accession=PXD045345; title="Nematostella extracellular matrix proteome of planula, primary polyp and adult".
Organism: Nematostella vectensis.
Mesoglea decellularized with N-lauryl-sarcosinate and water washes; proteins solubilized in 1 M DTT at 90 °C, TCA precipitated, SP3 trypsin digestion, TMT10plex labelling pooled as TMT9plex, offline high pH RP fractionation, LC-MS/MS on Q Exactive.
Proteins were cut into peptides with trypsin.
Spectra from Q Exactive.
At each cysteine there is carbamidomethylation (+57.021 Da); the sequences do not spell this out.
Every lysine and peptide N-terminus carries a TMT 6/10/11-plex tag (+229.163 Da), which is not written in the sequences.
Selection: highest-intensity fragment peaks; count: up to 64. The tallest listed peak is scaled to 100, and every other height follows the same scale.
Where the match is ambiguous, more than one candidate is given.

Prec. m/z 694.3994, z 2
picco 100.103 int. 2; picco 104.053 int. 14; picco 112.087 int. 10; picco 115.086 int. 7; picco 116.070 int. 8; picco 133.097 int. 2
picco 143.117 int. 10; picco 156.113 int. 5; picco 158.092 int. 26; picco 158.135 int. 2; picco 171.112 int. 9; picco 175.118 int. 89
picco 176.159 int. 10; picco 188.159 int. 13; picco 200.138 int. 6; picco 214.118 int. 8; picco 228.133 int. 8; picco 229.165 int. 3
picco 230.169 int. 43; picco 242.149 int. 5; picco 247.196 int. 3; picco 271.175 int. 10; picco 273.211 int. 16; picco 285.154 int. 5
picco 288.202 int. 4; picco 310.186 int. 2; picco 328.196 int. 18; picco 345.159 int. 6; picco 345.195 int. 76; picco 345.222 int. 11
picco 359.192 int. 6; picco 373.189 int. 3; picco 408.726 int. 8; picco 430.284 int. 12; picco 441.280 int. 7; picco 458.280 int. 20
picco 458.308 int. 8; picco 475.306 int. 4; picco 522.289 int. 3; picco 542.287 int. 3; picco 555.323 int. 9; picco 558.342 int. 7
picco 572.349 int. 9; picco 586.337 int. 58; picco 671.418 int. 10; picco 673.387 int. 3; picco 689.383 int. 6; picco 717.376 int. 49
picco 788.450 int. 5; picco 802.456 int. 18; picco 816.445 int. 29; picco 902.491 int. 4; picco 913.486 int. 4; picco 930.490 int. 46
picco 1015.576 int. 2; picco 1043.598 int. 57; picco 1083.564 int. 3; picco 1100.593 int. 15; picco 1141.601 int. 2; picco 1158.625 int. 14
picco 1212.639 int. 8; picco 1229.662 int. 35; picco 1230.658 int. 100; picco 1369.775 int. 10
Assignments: y1 at 175.118 | y2 at 288.202 | y3 at 345.222 | y4 at 458.308 | y5 at 572.349 | y6 at 671.418 | y7 at 802.456 | y9 at 1043.598 | b1 at 345.195 | b2 at 458.280 | b3 at 586.337 | b4 at 717.376 | b5 at 816.445 | b6 at 930.490 | b8 at 1100.593 | y1-NH3 at 158.092 | y2-NH3 at 271.175 | y3-NH3 at 328.196 | y4-NH3 at 441.280 | y5-NH3 at 555.323 | y8-NH3 at 913.486 | b8-NH3 at 1083.564 | a2 at 430.284 | a3 at 558.342 | a4 at 689.383 | a5 at 788.450 | a6 at 902.491 | IG-CO internal at 143.117 | IG internal at 171.112 | NI-CO internal at 200.138 | VN internal at 214.118 | NI internal at 228.133 | LQ internal at 242.149 | NIG internal at 285.154 | MVN internal at 345.159 | LQM internal at 373.189 | immonium M at 104.053 | immonium R-NH3 at 112.087 | tag ion at 230.169
Suggested sequence: DLQMVNIGLR (0.99)
Mass error: -1.0 ppm; Matched intensity: 73%; Cleavages seen: 9 of 9; Organism: Nematostella vectensis; Neutral mass: 1386.784 Da